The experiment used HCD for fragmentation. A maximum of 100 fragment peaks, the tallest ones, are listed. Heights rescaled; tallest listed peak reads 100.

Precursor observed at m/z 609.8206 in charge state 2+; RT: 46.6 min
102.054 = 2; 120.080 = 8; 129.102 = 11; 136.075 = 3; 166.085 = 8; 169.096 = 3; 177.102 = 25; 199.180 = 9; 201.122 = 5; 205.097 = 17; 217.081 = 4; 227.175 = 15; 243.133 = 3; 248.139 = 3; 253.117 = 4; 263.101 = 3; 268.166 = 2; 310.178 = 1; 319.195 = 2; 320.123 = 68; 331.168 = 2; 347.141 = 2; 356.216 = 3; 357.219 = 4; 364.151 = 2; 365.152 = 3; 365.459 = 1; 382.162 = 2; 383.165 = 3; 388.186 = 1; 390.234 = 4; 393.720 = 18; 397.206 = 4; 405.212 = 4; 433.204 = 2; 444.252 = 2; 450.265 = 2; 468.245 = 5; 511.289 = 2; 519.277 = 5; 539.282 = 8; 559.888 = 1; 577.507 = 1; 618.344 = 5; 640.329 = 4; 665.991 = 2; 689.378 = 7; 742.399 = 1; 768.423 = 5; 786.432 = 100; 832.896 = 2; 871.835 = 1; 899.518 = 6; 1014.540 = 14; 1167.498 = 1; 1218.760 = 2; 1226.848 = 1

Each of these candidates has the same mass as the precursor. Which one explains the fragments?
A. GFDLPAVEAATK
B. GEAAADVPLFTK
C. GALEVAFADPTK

The peptide is GFDLPAVEAATK (A). Totals of matched b and y ions: 13 for A, 0 for B and 0 for C.

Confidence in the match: 99%
Marked peaks:
319.195  y(3)
390.234  y(4)
519.277  y(5)
618.344  y(6)
689.378  y(7)
786.432  y(8)
393.720  y(8)²⁺
899.518  y(9)
450.265  y(9)²⁺
1014.540  y(10)
205.097  b(2)
320.123  b(3)
433.204  b(4)
129.102  y(1)-H2O
768.423  y(8)-H2O
177.102  a(2)
405.212  a(4)
169.096  internal-PA
263.101  internal-FD
268.166  internal-PAV
397.206  internal-DLPA
468.245  internal-PAVEA
539.282  internal-PAVEAA
102.054  imm E
120.080  imm F